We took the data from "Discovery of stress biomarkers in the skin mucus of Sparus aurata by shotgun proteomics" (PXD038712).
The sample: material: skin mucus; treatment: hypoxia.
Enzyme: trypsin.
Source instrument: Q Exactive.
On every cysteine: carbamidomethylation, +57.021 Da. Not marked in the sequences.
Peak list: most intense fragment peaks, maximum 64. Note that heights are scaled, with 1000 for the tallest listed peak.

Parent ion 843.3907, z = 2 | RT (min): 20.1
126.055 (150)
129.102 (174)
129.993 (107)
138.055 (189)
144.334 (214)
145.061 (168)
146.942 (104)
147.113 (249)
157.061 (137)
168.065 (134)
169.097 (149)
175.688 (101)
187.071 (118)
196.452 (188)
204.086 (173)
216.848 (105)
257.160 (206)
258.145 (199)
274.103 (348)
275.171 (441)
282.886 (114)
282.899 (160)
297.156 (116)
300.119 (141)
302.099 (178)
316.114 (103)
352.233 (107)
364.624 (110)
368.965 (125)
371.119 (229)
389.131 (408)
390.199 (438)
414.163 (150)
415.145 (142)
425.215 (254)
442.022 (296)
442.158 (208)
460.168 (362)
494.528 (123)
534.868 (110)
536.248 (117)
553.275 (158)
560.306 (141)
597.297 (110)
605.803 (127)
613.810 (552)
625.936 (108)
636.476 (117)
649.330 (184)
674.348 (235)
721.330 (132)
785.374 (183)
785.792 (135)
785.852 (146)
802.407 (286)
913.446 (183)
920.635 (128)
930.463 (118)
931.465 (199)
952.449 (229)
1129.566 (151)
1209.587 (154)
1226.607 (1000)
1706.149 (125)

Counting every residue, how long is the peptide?
16 residues in total.

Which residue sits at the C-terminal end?
Lysine (K)

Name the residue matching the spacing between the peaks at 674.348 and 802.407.
The difference is 128.059, which corresponds to glutamine (Q), residue mass 128.059.

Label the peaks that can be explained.
147.11 [y1] | 275.17 [y2] | 390.20 [y3] | 560.31 [y5] | 674.35 [y6] | 802.41 [y7] | 930.46 [y8] | 1129.57 [y10] | 1226.61 [y11] | 613.81 [y11(2+)] | 649.33 [y12(2+)] | 145.06 [b2] | 274.10 [b3] | 389.13 [b4] | 460.17 [b5] | 129.10 [y1-18] | 257.16 [y2-18] | 258.15 [y2-17] | 785.37 [y7-17] | 913.45 [y8-17] | 1209.59 [y11-17] | 371.12 [b4-18] | 442.16 [b5-18] | 169.10 [int. AP] | 187.07 [int. GE] | 297.16 [int. PAQ] | 302.10 [int. GED] | 316.11 [int. EDA] | 425.22 [int. PAQQ] | 553.28 [int. PAQQQ]

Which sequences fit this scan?
SGEDAPAQQQNAVDQK (confident, 99%)

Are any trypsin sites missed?
None.